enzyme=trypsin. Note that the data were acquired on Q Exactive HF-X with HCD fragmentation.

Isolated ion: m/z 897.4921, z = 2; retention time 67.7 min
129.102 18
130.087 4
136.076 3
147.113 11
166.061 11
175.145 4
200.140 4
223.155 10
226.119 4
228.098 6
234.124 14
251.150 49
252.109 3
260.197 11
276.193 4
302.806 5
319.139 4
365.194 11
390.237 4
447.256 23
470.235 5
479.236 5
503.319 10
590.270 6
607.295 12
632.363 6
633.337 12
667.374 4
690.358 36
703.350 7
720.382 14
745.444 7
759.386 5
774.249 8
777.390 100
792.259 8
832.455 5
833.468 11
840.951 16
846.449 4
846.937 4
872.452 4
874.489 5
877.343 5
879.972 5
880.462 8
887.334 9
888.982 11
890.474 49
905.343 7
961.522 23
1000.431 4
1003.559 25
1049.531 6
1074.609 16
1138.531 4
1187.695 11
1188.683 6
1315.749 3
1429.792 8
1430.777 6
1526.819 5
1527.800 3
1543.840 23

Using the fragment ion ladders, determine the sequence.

Given a precursor m/z of 897.4921 and a charge of 2+, the neutral mass equals 1792.970 Da.

y series from the C-terminal end, starting value H2O + H+ (19.018):
y1 147.113: +128.095 = K
y2 260.197: +113.084 = L/I
y? 503.319: +243.122 = perhaps D + K, or R + S (order unknown)
y? 632.363: +129.044 = E
y? 745.444: +113.081 = L/I
y? 874.489: +129.045 = E
y? 961.522: +87.033 = S
y? 1074.609: +113.087 = L/I
y? 1187.695: +113.086 = L/I
y? 1315.749: +128.054 = Q
y? 1429.792: +114.043 = N
y? 1543.840: +114.048 = N
Step from the last y ion to MH+: 250.14 = perhaps H + L/I (order unknown)

b series, reading in from the N-terminus, initial value a proton (1.007):
b2 251.150: +250.143 = perhaps H + L/I (order unknown)
b3 365.194: +114.044 = N
b4 479.236: +114.042 = N
b5 607.295: +128.059 = Q
b6 720.382: +113.087 = L/I
b7 833.468: +113.086 = L/I
b9 1049.531: +216.063 = perhaps D + T, or E + S (order unknown)

The steps fix [250.143 Da]NNQLLSELE[243.122 Da]LK, where a mass stands for residues that they leave open. L = Leu or Ile.

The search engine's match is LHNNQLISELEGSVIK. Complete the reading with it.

250.143 = LH (calculated 250.143)
243.122 = GSV (calculated 243.122)
Calculated mass 1792.968 Da; observed 1792.970 Da.

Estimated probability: 99%
Marked peaks:
y1-H2O	129.102
y1-NH3	130.087
y1	147.113
a2	223.155
b2	251.150
int(HN)	252.109
y2	260.197
b3	365.194
int(NNQL)	470.235
b4	479.236
y5	503.319
b5-NH3	590.270
b5	607.295
y6	632.363
b6-NH3	703.350
b6	720.382
y7	745.444
b14-NH3^2	759.386
b7	833.468
y15^2	840.951
y8	874.489
precursor-NH3^2	888.982
y9	961.522
b9	1049.531
y10	1074.609
y11	1187.695
y12	1315.749
y13	1429.792
y14-NH3	1526.819
y14	1543.840